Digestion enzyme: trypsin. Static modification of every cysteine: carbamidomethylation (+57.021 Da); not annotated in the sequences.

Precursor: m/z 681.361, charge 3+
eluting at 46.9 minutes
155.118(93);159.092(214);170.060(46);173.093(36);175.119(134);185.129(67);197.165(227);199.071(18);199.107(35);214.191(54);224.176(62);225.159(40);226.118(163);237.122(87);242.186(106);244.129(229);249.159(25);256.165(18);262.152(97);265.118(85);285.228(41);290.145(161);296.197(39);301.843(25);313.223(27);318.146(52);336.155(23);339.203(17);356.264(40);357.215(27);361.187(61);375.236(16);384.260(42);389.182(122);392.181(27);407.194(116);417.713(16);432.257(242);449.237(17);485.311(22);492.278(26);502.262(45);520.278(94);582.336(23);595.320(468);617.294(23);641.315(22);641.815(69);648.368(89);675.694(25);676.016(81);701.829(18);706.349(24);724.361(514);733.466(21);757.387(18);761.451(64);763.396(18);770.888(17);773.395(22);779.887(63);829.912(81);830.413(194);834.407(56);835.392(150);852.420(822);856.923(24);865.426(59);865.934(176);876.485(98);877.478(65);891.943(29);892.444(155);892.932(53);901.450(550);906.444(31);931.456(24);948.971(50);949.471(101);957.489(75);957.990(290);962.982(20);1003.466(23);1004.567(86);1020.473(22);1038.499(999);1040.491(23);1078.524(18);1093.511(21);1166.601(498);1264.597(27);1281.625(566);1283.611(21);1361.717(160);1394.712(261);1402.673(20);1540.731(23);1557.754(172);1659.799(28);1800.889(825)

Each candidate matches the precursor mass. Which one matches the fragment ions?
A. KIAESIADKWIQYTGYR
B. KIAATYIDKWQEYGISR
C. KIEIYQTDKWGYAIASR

B (KIAATYIDKWQEYGISR). Matched b and y ions per candidate: 8 for A, 25 for B and 9 for C.

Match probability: 0.99
Matched peaks: 175.119: y1; 262.152: y2; 375.236: y3; 432.257: y4; 595.320: y5; 724.361: y6; 852.420: y7; 1038.499: y8; 1166.601: y9; 1281.625: y10; 641.315: y10++; 1394.712: y11; 1557.754: y12; 829.912: y13++; 865.426: y14++; 1800.889: y15; 957.489: y16++; 242.186: b2; 313.223: b3; 384.260: b4; 485.311: b5; 648.368: b6; 761.451: b7; 876.485: b8; 1004.567: b9; 706.349: y6-H2O; 834.407: y7-H2O; 835.392: y7-NH3; 417.713: y7-H2O++; 1264.597: y10-NH3; 1540.731: y12-NH3; 856.923: y14-NH3++; 891.943: y15-H2O++; 892.444: y15-NH3++; 948.971: y16-NH3++; 224.176: b2-H2O; 225.159: b2-NH3; 296.197: b3-NH3; 214.191: a2; 285.228: a3; 356.264: a4; 675.694: p-NH3+++; 173.093: AT internal; 185.129: IA internal; 237.122: TY-CO internal; 244.129: DK internal; 256.165: IAA internal; 265.118: TY internal; 318.146: ATY-H2O internal; 336.155: ATY internal; 357.215: IDK internal; 392.181: YID internal; 407.194: AATY internal; 449.237: ATYI internal; 520.278: YIDK internal; 159.092: immonium W; 949.471: y16-NH3++ iso1